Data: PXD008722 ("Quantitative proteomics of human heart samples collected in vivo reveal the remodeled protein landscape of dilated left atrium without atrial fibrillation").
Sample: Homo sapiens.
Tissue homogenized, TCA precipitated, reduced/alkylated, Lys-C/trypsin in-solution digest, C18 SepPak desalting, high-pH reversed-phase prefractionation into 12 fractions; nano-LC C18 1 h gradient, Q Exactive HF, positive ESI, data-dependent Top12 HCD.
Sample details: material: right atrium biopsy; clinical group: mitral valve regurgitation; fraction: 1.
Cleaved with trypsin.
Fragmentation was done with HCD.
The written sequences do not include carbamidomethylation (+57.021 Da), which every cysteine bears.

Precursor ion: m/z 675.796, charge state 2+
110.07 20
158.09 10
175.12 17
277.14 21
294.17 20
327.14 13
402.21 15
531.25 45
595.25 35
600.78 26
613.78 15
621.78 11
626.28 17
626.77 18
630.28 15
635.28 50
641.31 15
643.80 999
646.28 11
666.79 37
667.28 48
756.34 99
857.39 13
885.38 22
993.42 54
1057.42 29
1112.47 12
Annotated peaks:
y1 +R: 175.12
y5: 595.25
y9: 1057.42
b2 +HR: 294.17
b5 +AFE: 641.31
b6 +D: 756.34
b7 +E: 885.38
y1-NH3: 158.09
y4-CH4SO: 402.21
y5-CH4SO: 531.25
y6-CH4SO: 646.28
y9-CH4SO: 993.42
b2-NH3: 277.14
b10-CH4SO: 1112.47
a7: 857.39
prec-CH4SO++: 643.80
prec-H2O++: 666.79
prec-NH3++: 667.28
imm. H: 110.07
Assignment: HRAFEDEM(ox)SGR
Confidence: confident, 99%
Modified residues: oxidation on M8; Molecular formula: C54H83N19O20S; Calculated monoisotopic mass: 1349.5782 Da; Cleavages seen: 5 of 10; Protein match: Spectrin beta chain, non-erythrocytic 1 (SPTBN1, Q01082); Observed mass: 1349.577 Da; Order taken from the database: H1-R2, A3-E5, M8-G10